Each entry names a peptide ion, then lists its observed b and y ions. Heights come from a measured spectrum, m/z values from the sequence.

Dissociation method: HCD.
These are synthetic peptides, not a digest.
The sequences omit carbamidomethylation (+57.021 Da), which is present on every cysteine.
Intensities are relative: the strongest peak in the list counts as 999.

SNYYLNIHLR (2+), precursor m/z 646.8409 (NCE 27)
(175.1190;170) y1
(202.0822;999) b2
(288.2030;200) y2
(326.6981;13) y5^2
(365.1456;679) b3
(383.2401;67) y6^2
(425.2619;424) y3
(464.7718;154) y7^2
(528.2089;150) b4
(538.3460;208) y4
(546.3035;540) y8^2
(603.3250;104) y9^2
(641.2930;66) b5
(652.3889;707) y5
(755.3359;28) b6
(765.4730;856) y6
(868.4199;42) b7
(928.5363;708) y7
(1005.4789;42) b8
(1091.5996;300) y8
(1118.5629;36) b9

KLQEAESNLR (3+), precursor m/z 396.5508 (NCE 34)
(175.1190;442) y1
(185.6261;15) b3^2
(201.6266;5) y3^2
(242.1863;149) b2
(245.1426;21) y4^2
(250.1474;33) b4^2
(288.2030;290) y2
(350.1872;8) b6^2
(370.2449;276) b3
(402.2459;291) y3
(489.2780;999) y4
(499.2875;345) b4
(570.3246;145) b5
(618.3206;347) y5
(689.3577;45) y6
(699.3672;27) b6
(786.3992;3) b7
(818.4003;4) y7

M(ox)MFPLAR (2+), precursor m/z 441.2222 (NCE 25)
(175.1190;47) y1
(228.6501;62) y4^2
(246.1561;38) y2
(279.0832;258) b2
(302.1843;46) y5^2
(359.2401;37) y3
(426.1516;310) b3
(456.2929;999) y4
(603.3613;662) y5
(734.4018;177) y6

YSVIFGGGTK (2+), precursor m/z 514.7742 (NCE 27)
(147.1128;40) y1
(251.1026;404) b2
(305.1819;14) y3
(340.1923;21) y7^2
(350.1711;175) b3
(362.2034;33) y4
(389.7265;42) y8^2
(419.2249;261) y5
(433.2425;42) y9^2
(463.2551;65) b4
(566.2933;878) y6
(679.3774;999) y7
(778.4457;780) y8
(865.4778;483) y9

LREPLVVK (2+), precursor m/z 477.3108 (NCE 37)
(147.1128;559) y1
(246.1812;288) y2
(248.6475;82) b4^2
(270.1924;80) b2
(305.1896;17) b5^2
(345.2496;27) y3
(354.7238;18) b6^2
(399.2350;176) b3
(404.2580;1) b7^2
(420.7687;3) y7^2
(458.3337;5) y4
(496.2878;160) b4
(555.3865;21) y5
(609.3719;999) b5
(684.4291;10) y6
(708.4403;930) b6
(807.5087;111) b7
(840.5302;2) y7

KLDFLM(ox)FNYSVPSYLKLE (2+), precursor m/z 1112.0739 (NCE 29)
(148.0604;15) y1
(242.1863;343) b2
(261.1445;67) y2
(357.2133;192) b3
(389.2395;655) y3
(502.3235;207) y4
(504.2816;62) b4
(594.7916;24) b9^2
(617.3657;175) b5
(638.3076;28) b10^2
(665.3868;69) y5
(687.8417;27) b11^2
(736.3682;22) b12^2
(752.4189;36) y6
(764.4011;105) b6
(779.8842;14) b13^2
(849.4716;999) y7
(861.4158;27) b14^2
(911.4695;90) b7
(917.9578;24) b15^2
(948.5400;75) y8
(982.0053;27) b16^2
(1025.5125;78) b8
(1035.5721;92) y9
(1038.5474;312) b17^2
(1188.5758;83) b9
(1198.6354;54) y10
(1275.6078;99) b10
(1312.6783;76) y11
(1374.6763;332) b11
(1459.7467;31) y12

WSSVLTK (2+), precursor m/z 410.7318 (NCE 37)
(147.1128;519) y1
(248.1605;999) y2
(361.2445;431) y3
(460.3130;102) y4
(547.3450;115) y5
(634.3770;268) y6